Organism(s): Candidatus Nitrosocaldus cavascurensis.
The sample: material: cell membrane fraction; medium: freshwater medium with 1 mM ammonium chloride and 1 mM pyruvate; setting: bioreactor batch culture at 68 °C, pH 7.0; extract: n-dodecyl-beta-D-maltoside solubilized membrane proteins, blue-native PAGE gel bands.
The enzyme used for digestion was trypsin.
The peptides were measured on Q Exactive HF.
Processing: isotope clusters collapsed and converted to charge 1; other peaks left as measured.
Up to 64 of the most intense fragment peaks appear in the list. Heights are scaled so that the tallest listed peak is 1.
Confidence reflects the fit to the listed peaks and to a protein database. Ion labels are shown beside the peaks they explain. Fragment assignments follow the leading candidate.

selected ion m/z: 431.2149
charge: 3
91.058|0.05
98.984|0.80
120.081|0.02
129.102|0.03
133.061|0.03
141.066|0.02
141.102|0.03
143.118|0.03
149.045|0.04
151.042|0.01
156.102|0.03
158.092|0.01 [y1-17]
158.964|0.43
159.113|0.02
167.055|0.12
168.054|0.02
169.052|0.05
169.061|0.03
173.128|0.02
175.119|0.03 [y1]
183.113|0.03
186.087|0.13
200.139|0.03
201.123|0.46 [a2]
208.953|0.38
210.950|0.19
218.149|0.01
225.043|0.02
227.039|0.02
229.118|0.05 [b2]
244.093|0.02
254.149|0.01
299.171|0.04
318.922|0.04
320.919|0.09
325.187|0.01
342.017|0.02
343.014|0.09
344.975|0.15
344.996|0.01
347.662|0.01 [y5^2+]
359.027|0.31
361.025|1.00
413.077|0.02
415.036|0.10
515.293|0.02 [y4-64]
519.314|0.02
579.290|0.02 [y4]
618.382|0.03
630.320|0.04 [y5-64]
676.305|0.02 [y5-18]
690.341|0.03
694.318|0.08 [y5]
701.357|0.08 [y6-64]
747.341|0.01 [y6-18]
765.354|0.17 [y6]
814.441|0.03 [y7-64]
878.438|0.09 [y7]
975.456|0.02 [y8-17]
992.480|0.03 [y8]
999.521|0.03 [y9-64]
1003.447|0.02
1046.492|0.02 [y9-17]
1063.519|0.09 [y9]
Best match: DIANLADEM[+15.9949]KR (prob. 0.99)
Modifications: oxidation on M9
Elemental formula: C52H90N16O20S
Monoisotopic mass: 1290.6238 Da
Precursor mass error: -0.7 ppm
Explained intensity: 22%
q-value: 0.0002
Order taken from the database: D1-I2, E8-K10